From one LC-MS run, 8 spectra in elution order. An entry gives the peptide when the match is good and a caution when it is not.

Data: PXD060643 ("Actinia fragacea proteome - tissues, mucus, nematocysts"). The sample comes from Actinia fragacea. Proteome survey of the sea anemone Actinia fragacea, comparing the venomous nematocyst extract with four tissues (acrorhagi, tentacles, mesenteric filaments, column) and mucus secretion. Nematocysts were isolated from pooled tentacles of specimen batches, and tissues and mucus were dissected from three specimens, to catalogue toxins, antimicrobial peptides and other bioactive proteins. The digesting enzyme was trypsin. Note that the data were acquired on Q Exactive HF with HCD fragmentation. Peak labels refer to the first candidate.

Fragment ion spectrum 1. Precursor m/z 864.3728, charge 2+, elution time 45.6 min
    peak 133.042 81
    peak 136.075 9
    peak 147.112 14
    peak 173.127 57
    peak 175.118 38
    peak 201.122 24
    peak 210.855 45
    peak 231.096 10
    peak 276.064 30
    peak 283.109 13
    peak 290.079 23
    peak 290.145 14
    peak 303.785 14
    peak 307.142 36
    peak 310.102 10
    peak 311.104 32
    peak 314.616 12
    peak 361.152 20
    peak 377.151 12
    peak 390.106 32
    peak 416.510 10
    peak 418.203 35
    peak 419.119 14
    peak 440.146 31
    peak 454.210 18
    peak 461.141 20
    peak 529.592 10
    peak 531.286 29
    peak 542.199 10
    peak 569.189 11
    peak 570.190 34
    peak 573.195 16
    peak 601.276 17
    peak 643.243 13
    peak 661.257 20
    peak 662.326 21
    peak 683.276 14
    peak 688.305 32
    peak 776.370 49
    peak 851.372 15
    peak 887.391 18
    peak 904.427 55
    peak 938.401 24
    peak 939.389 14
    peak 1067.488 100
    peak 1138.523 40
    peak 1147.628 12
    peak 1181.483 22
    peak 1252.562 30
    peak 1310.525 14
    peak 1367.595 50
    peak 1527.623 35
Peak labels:
175.118  y1 +R
290.145  y2 +D
418.203  y3 +Q
531.286  y4 +L
662.326  y5 +M
776.370  y6 +N
904.427  y7 +Q
1067.488  y8 +Y
1138.523  y9 +A
1252.562  y10 +N
1367.595  y11 +D
1527.623  y12 +C[Carbamidomethyl]
201.122  b2 +SI
361.152  b3 +C[Carbamidomethyl]
661.257  b6 +DNA
887.391  y7-NH3
573.195  b5-NH3
643.243  b6-H2O
173.127  a2
276.064  int C[Carbamidomethyl]D
390.106  int C[Carbamidomethyl]DN
461.141  int C[Carbamidomethyl]DNA
133.042  Imm-C(cam)
136.075  Imm-Y
Top hit: SIC[Carbamidomethyl]DNAYQNMLQDR
Certainty: 0.99
Other candidates: none
Specificity: one end was not made by the enzyme; Stretches of unproven order: S1-I2

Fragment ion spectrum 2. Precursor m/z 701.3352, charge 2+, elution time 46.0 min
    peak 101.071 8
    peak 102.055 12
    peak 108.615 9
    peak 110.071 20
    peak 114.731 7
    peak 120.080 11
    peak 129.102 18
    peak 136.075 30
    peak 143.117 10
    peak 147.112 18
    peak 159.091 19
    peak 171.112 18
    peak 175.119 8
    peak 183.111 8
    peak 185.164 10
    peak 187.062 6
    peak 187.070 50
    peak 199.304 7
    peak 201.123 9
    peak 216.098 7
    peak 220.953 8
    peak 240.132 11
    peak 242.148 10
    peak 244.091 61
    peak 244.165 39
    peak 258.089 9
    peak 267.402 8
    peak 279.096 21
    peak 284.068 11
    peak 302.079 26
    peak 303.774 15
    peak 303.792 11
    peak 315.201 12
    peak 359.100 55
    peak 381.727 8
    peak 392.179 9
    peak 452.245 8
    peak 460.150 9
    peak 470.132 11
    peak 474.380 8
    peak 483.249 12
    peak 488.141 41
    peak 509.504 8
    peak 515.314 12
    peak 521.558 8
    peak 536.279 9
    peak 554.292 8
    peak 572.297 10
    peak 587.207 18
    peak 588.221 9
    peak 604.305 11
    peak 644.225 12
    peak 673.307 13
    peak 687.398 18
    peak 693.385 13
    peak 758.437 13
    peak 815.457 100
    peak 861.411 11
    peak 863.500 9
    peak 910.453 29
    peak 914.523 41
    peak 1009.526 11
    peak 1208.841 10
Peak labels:
147.112  y1 +K
244.165  y2 +P
315.201  y3 +A
515.314  y5 +SL
687.398  y7 +TA
758.437  y8 +A
815.457  y9 +G
914.523  y10 +V
302.079  b3 +C[Pyro-carbamidomethyl]TG
359.100  b4 +G
488.141  b5 +E
587.207  b6 +V
644.225  b7 +G
129.102  y1-H2O
284.068  b3-H2O
470.132  b5-H2O
460.150  a5
183.111  int SL-H2O
187.070  int GE
201.123  int SL
216.098  int TGG
244.091  int GGE
102.055  Imm-E
Top hit: C[Pyro-carbamidomethyl]TGGEVGATASLAPK
Certainty: 0.70
Other candidates: none

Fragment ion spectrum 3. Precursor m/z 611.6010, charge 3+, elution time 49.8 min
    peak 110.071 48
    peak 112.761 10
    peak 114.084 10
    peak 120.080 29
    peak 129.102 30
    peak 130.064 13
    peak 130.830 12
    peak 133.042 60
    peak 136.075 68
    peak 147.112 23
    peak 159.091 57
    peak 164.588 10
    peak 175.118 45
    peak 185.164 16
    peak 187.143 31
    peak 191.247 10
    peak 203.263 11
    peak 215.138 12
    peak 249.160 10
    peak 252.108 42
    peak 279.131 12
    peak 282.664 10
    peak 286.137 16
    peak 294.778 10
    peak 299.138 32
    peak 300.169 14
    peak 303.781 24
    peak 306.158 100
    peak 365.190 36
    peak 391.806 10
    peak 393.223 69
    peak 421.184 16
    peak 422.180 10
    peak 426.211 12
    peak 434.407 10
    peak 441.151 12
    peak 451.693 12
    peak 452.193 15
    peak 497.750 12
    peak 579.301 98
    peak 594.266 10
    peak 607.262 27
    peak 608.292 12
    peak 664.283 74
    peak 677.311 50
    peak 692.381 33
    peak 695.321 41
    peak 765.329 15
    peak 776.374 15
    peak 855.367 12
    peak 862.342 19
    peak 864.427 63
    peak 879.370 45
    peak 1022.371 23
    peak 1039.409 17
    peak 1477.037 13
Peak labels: no assignments
Top hit: no reliable match

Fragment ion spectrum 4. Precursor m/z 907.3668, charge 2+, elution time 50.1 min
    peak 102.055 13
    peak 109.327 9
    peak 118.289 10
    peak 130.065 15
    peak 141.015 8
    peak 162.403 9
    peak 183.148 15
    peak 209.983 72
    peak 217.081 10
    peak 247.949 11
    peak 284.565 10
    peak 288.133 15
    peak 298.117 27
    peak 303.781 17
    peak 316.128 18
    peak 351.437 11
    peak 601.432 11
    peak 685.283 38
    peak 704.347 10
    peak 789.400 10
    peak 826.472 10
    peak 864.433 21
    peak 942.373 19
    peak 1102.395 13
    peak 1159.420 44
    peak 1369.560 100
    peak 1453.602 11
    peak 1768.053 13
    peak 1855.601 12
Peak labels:
942.373  y8
1102.395  y9 +C[Carbamidomethyl]
1159.420  y10 +G
1369.560  y12 +PL
685.283  y12^2+
316.128  b2 +EW
298.117  b2-H2O
102.055  a1
288.133  a2
Top hit: EWEPLGC[Carbamidomethyl]YEDSSDRA
Certainty: 0.90
Other candidates: none
Specificity: one end was not made by the enzyme; Stretches of unproven order: E1-W2, P4-L5, Y8-A15

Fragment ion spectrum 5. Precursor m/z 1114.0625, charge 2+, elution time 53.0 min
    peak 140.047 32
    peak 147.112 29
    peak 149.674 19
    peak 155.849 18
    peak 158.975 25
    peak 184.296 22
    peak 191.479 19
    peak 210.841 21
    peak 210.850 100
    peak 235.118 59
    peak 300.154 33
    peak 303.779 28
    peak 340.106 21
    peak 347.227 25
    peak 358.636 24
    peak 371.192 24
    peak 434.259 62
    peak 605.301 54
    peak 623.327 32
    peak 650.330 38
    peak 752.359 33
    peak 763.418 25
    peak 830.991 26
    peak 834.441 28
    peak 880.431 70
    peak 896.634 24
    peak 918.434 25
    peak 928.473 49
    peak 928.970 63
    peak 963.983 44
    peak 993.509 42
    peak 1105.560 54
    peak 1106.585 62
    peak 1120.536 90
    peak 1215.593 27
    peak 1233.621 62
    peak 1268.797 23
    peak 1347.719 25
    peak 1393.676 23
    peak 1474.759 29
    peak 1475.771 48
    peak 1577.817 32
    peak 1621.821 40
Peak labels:
147.112  y1 +K
347.227  y3 +TV
434.259  y4 +S
650.330  y6 +TD
763.418  y7 +I
834.441  y8 +A
1120.536  y11 +GND
1233.621  y12 +L
1474.759  y14 +QI
1621.821  y15 +F
928.473  y17^2+ +PH
963.983  y18^2+ +A
300.154  b3 +IAD
371.192  b4 +A
605.301  b6 +PH
752.359  b7 +F
880.431  b8 +Q
993.509  b9 +I
1106.585  b10 +L
1215.593  y12-H2O
235.118  int PH
623.327  int PHFQI
928.970  y17^2+ isotope
1475.771  y14 isotope
Top hit: IADAPHFQILGNDAITDSTVK at M+1
Certainty: 0.90
Other candidates: none
Stretches of unproven order: I1-D3, P5-H6, G11-D13, T16-D17, T19-V20

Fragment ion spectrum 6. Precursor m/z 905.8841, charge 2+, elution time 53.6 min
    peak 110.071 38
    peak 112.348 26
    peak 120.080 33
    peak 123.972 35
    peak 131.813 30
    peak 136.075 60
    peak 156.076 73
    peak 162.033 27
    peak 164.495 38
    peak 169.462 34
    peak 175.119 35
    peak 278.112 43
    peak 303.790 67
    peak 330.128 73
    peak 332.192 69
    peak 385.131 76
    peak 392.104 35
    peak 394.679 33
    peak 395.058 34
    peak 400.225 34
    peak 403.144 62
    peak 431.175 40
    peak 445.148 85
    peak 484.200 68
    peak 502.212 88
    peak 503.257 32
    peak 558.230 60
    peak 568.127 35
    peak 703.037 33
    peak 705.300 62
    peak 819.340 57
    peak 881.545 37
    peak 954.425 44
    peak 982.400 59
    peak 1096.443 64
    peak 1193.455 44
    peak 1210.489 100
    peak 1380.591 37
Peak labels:
156.076  y1 +H
445.148  y3 +C[Carbamidomethyl]E
558.230  y4 +L
705.300  y5 +F
819.340  y6 +N
982.400  y7 +Y
1096.443  y8 +N
1210.489  y9 +N
1380.591  y11 +AV
330.128  b3 +VDD
431.175  b4 +T
502.212  b5 +A
1193.455  y9-NH3
484.200  b5-H2O
278.112  int NY
403.144  int DDTA
110.071  Imm-H
120.080  Imm-F
136.075  Imm-Y
Top hit: VDDTAVNNYNFLC[Carbamidomethyl]EH
Certainty: 0.99
Other candidates: none
Specificity: one end was not made by the enzyme; Stretches of unproven order: V1-D3, C13-E14

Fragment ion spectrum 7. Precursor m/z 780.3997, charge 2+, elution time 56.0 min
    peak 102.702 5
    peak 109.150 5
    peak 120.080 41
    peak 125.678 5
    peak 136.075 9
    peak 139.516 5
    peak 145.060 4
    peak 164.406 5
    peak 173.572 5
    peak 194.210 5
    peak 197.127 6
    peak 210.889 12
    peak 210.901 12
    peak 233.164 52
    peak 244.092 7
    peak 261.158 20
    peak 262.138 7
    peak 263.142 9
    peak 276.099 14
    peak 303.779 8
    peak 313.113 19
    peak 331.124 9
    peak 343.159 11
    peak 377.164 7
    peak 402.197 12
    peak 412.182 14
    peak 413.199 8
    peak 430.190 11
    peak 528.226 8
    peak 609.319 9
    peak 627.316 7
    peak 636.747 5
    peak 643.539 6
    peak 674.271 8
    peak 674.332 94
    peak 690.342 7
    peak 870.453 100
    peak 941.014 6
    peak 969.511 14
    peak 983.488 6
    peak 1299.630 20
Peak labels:
262.138  y2 +DK
377.164  y3 +D
674.332  y6 +PSI
870.453  y8 +PV
969.511  y9 +V
1299.630  y13
261.158  b2 +FL
690.342  b7
233.164  a2
197.127  int VP
244.092  int N[Deamidated]GA
331.124  int SN[Deamidated]GA
343.159  int N[Deamidated]GAV
413.199  int PSID
528.226  int PSIDD
609.319  int PVPSID
120.080  Imm-F
Top hit: FLSN[Deamidated]GAVPVPSIDDK
Certainty: 0.70
Other candidates: none

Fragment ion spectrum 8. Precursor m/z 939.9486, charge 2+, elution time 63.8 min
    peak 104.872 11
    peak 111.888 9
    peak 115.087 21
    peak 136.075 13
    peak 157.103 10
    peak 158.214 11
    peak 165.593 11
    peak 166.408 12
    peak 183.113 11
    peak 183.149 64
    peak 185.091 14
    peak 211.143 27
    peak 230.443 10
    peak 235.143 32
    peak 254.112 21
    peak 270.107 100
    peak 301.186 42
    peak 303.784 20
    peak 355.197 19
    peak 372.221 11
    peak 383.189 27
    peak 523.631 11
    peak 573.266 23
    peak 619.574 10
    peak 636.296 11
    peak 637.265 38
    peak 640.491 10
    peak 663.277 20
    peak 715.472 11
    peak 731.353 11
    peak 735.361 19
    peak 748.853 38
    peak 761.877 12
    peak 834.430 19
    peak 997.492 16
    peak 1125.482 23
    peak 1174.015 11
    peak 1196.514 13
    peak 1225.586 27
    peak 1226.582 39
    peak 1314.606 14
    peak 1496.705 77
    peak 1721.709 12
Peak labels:
301.186  y3 +PGK
372.221  y4 +A
735.361  y7 +FTD
834.430  y8 +V
997.492  y9 +Y
1225.586  y11 +PM
1496.705  y14 +PSS
748.853  y14^2+
270.107  b3 +GN[Deamidated]P
383.189  b4 +L
355.197  y4-NH3
636.296  b7-H2O
183.149  int PL-CO
185.091  int PS
211.143  int PL
663.277  int PSSPMY
136.075  Imm-Y
1226.582  y11 isotope
Top hit: GN[Deamidated]PLPSSPMYVFTDAPGK
Certainty: 0.90
Other candidates: none
Stretches of unproven order: G1-P3, P5-S7, P8-M9, F12-D14, P16-K18